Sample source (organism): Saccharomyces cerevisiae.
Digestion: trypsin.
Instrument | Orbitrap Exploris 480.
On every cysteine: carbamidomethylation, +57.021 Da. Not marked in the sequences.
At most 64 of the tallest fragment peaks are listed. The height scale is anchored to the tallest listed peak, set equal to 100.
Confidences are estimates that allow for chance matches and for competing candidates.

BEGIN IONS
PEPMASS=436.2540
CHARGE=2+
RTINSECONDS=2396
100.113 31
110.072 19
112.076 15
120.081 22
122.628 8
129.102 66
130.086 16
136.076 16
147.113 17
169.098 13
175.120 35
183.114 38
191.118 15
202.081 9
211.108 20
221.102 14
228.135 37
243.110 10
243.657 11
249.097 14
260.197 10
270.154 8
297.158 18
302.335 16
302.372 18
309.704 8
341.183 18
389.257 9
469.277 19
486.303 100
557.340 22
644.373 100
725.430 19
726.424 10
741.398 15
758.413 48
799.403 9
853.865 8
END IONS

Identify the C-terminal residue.
That is arginine (R).

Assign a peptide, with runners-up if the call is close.
#1 LNSAPTLR (prob. 99%)

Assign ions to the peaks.
m/z 644.373: y(6)
m/z 486.303: y(4)
m/z 758.413: y(7)
m/z 228.135: b(2)
m/z 175.120: y(1)
m/z 557.340: y(5)
m/z 211.108: b(2)-NH3
m/z 469.277: y(4)-NH3
m/z 297.158: b(3)-H2O
m/z 741.398: y(7)-NH3
m/z 169.098: AP internal
m/z 243.657: y(4)^2+
m/z 389.257: y(3)
m/z 202.081: NS internal

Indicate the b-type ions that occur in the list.
b2.

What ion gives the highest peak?
At m/z 644.373: y(6), corresponding to the last 6 residues (SAPTLR), charge 1+.

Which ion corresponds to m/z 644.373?
The peak at m/z 644.373 belongs to y(6), i.e. the last 6 residues (SAPTLR), charge 1+.

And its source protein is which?
Vacuolar transporter chaperone complex subunit 2 (VTC2, P43585), residues 298 to 305.